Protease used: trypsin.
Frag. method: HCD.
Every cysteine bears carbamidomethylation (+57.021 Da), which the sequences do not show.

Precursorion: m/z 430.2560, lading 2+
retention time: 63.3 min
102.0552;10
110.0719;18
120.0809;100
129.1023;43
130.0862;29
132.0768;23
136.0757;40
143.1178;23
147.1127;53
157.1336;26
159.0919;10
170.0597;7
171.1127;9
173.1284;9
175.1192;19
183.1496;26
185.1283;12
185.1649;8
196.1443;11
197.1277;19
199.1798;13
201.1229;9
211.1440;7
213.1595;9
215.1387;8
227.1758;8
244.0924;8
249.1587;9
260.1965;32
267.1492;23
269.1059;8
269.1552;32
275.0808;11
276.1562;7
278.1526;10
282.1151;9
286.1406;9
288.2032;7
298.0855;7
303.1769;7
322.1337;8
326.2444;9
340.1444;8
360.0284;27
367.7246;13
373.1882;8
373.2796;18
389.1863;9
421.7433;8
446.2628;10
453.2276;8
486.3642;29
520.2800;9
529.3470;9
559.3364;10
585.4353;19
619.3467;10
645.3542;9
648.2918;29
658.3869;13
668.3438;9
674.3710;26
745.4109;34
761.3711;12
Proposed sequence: NCVIILK, confident
Calculated monoisotopic mass: 858.4997 Da
Precursor error: -2.6 ppm
Explained intensity: 23%
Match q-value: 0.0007
Fragment annotation: y1 147.11, y2 260.20, y3 373.28, y4 486.36, y5 585.44, b2 275.08, y1-H2O 129.10, y1-NH3 130.09, parent-NH3++ 421.74